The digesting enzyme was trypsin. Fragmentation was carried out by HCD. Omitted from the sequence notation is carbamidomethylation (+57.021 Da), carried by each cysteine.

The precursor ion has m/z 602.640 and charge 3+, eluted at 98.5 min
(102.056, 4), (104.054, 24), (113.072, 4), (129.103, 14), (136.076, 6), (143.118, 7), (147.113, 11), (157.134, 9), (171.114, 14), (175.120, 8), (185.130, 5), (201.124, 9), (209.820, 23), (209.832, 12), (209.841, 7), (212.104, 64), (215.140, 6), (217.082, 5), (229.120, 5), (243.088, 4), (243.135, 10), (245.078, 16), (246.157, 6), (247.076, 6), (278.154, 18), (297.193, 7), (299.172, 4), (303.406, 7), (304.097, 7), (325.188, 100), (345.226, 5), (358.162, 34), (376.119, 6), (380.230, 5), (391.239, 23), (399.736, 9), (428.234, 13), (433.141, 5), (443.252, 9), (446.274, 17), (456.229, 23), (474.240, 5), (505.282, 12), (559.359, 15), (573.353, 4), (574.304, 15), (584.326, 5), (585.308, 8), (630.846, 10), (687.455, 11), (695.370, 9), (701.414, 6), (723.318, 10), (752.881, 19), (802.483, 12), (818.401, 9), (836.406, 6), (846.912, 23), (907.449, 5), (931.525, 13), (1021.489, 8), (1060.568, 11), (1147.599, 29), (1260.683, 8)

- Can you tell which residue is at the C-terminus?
  Arginine (R).

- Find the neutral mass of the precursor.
  Take the m/z, subtract 1.00728, multiply what remains by 3, and you get 1804.898 Da.

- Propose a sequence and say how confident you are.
  LGMDELSEEDKLTVAR
Estimated confidence: confident, 99%
Other contenders: none found

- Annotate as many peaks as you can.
  imm(E) 102.056
imm(M) 104.054
a2 143.118
b2 171.114
y1 175.120
y2 246.157
internal GMD 304.097
y3 345.226
internal DEL 358.162
internal MDE 376.119
internal GMDE 433.141
y4 446.274
y5 559.359
y10 2+ 574.304
y11 2+ 630.846
y6 687.455
y12 2+ 695.370
y13 2+ 752.881
y7 802.483
y14 2+ 818.401
y15 2+ 846.912
y8 931.525
y9 1060.568
y10 1147.599
y11 1260.683

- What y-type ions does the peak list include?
  y1, y2, y3, y4, y5, y6, y7, y8, y9, y10, y11, y12, y13, y14 and y15.

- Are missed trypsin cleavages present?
  1 missed: after K11.